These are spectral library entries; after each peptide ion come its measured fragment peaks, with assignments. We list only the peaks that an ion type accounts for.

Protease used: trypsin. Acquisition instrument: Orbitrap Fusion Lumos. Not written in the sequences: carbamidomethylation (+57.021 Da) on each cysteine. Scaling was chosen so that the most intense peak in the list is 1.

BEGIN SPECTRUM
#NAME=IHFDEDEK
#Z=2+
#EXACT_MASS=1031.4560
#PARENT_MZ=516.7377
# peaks
129.103 = 1.000 y1-H2O
782.328 = 0.870 y6
460.197 = 0.656 y7++
251.151 = 0.638 b2
147.113 = 0.604 y1
258.146 = 0.597 y2-H2O
276.158 = 0.481 y2
110.072 = 0.372 imm(H)
120.081 = 0.307 imm(F)
130.087 = 0.299 y1-NH3
102.055 = 0.248 imm(E)
END SPECTRUM
Conf.: fairly confident

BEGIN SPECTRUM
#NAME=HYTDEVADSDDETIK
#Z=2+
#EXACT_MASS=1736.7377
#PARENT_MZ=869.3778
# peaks
301.131 = 1.000 b2
273.136 = 0.531 a2
1437.621 = 0.413 y13
993.432 = 0.329 y9
1600.673 = 0.224 y14
1336.571 = 0.211 y12
147.113 = 0.211 y1
807.377 = 0.210 y7
860.380 = 0.186 parent-H2O++
745.315 = 0.166 b6
646.245 = 0.162 b5
265.117 = 0.107 internal YT
END SPECTRUM
Conf.: confident

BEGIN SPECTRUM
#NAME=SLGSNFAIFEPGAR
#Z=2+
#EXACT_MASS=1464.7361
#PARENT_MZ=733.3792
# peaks
860.460 = 1.000 y8
789.425 = 0.826 y7
201.124 = 0.772 b2
400.231 = 0.750 y4
676.343 = 0.711 y6
173.128 = 0.614 a2
175.119 = 0.533 y1
1265.625 = 0.519 y12
1007.530 = 0.398 y9
258.147 = 0.362 b3
END SPECTRUM
Conf.: confident